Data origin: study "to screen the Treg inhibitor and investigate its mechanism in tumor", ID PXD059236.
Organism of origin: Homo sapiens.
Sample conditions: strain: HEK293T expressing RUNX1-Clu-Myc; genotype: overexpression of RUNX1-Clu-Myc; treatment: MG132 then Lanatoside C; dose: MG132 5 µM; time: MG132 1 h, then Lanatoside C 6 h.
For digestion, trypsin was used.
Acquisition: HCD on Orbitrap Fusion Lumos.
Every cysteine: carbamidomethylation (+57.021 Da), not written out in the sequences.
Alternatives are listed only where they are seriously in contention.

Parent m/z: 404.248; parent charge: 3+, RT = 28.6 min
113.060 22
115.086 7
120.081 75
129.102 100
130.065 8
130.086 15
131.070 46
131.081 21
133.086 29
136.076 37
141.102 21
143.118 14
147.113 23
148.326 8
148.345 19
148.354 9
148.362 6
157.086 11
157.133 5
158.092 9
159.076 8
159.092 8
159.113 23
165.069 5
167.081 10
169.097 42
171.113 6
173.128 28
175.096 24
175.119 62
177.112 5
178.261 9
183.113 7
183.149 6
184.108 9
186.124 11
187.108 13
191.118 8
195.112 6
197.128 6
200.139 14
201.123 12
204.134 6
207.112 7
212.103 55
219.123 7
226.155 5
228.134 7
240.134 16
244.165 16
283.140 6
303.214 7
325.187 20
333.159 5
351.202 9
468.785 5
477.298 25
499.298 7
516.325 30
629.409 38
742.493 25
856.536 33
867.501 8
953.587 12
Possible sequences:
1) VSAPNLLNVKR (confidence 99%)
Molecular formula: C53H95N17O15
Theoretical neutral mass: 1209.7194 Da
Organism: Homo sapiens
Order not fixed by the main ion series: V1-S2, N8-V9
Fragment assignments:
- 175.119: y1
- 303.214: y2
- 516.325: y4
- 629.409: y5
- 742.493: y6
- 856.536: y7
- 953.587: y8
- 477.298: y8^2
- 187.108: b2
- 158.092: y1-NH3
- 499.298: y4-NH3
- 468.785: y8-NH3^2
- 169.097: b2-H2O
- 240.134: b3-H2O
- 159.113: a2
- 283.140: internal APN
- 325.187: internal PNL